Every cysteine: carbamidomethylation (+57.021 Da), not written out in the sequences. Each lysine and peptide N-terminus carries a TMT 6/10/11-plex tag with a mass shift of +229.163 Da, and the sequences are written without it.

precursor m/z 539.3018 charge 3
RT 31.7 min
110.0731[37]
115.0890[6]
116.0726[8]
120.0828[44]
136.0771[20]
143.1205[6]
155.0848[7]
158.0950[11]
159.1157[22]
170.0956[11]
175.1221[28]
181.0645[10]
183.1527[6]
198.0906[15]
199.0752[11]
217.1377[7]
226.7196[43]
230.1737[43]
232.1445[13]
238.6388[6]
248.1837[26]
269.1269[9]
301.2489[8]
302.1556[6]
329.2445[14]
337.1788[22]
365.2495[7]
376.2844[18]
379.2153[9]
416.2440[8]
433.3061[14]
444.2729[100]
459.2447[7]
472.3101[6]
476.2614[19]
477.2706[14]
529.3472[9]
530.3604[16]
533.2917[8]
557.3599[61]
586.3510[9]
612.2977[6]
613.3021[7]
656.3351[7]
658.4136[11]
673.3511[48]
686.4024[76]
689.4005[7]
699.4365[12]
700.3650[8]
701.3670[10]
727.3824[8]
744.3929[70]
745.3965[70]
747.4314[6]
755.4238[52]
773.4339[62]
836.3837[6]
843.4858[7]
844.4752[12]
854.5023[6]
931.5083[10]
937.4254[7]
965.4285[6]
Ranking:
1. VDIESVAGT[Dehydrated]GPFGR [90%]
PTMs: dehydration on T9; Elemental formula: C69[13C]4H115N18[15N]O22; Share of listed intensity explained: 58%; Bonds covered: 12 of 13; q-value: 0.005; Order not fixed by the main ion series: G8-T9
Peak identities: 444.2729 [b2] | 686.4024 [b4] | 744.3929 [y8] | 773.4339 [b5] | 557.3599 [b3] | 755.4238 [b5-H2O] | 673.3511 [y7] | 120.0828 [immonium F] | 230.1737 [intact tag] | 175.1221 [y1] | 337.1788 [y7++] | 198.0906 [internal-GT[Dehydrated]G] | 329.2445 [b1] | 232.1445 [y2] | 158.0950 [y1-NH3] | 658.4136 [a4] | 379.2153 [y3] | 269.1269 [internal-AGT[Dehydrated]G] | 533.2917 [y5] | 301.2489 [a1] | 459.2447 [y4-NH3] | 155.0848 [internal-GP] | 854.5023 [b6-H2O] | 302.1556 [internal-GPF] | 238.6388 [y4++]

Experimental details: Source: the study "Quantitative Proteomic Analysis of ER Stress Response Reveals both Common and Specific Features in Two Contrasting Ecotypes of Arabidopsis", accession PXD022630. The sample derives from Arabidopsis thaliana. The sample: material: whole seedlings. Protein cleavage by trypsin. Fragmentation was carried out by HCD, with Q Exactive as the instrument.